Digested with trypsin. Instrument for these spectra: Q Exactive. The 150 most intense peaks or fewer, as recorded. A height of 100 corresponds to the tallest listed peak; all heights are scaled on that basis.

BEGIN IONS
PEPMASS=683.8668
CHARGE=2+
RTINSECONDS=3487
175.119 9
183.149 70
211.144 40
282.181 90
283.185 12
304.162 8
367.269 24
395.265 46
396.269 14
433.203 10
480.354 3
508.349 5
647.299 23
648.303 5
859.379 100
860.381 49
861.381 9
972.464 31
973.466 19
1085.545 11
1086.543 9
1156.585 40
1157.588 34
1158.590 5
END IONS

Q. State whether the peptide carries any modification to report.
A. Yes, namely deamidation on Q11.

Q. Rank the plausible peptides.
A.
1. PIAILPDVDEQ(deam)R, secure

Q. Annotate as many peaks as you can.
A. 175.119 is y1, 183.149 is a2, 211.144 is b2, 282.181 is b3, 283.185 is b3 isotope, 304.162 is y2, 367.269 is a4, 395.265 is b4, 396.269 is b4 isotope, 433.203 is y3, 480.354 is a5, 508.349 is b5, 647.299 is y5, 648.303 is y5 isotope, 859.379 is y7, 860.381 is y7 isotope, 861.381 is y7 2nd isotope, 972.464 is y8, 973.466 is y8 isotope, 1085.545 is y9, 1086.543 is y9 isotope, 1156.585 is y10, 1157.588 is y10 isotope, 1158.590 is y10 2nd isotope

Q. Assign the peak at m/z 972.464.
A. The ion at m/z 972.464 is y8, corresponding to the last 8 residues (LPDVDEQR), charge 1+.

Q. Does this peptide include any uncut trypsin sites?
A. No.